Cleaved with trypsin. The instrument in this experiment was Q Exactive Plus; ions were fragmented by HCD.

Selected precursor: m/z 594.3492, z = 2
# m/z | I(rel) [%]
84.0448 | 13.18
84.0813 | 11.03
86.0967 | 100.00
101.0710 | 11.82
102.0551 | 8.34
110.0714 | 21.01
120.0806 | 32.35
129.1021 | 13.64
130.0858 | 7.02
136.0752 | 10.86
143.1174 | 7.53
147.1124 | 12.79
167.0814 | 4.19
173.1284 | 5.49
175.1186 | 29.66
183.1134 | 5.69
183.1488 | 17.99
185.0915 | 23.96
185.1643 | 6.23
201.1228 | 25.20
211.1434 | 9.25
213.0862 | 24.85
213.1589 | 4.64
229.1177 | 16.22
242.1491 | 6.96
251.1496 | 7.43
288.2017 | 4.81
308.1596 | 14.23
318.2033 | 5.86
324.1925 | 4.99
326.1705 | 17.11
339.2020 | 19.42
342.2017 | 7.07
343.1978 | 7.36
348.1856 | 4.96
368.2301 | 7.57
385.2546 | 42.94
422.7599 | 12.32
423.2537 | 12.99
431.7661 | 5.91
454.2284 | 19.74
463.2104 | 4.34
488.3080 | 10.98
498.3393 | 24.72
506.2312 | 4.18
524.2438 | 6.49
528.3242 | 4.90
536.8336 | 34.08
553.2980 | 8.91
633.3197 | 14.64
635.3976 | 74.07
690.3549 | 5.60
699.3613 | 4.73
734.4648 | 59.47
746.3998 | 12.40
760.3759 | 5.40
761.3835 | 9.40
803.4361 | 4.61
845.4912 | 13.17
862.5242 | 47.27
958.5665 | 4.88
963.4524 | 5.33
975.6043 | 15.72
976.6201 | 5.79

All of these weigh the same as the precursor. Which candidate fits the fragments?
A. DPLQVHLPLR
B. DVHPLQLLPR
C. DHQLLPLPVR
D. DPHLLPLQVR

DPLQVHLPLR, choice A. Ion matches (b and y): 18 for A, 6 for B, 2 for C and 5 for D.

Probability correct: 0.99
Ions assigned: 84.0448 Imm-Q-NH3; 86.0967 Imm-L/I; 101.0710 Imm-Q; 110.0714 Imm-H; 175.1186 y1; 183.1488 internal PL-CO; 185.0915 a2; 211.1434 internal PL; 213.0862 b2; 242.1491 internal LQ; 251.1496 internal HL; 288.2017 y2; 308.1596 b3-H2O; 318.2033 y5++; 326.1705 b3; 339.2020 internal PLQ; 368.2301 y3-NH3; 385.2546 y3; 423.2537 y7-NH3++; 431.7661 y7++; 454.2284 b4; 488.3080 y8++; 498.3393 y4; 528.3242 y9-NH3++; 536.8336 y9++; 553.2980 b5; 635.3976 y5; 690.3549 b6; 734.4648 y6; 803.4361 b7; 845.4912 y7-NH3; 862.5242 y7; 975.6043 y8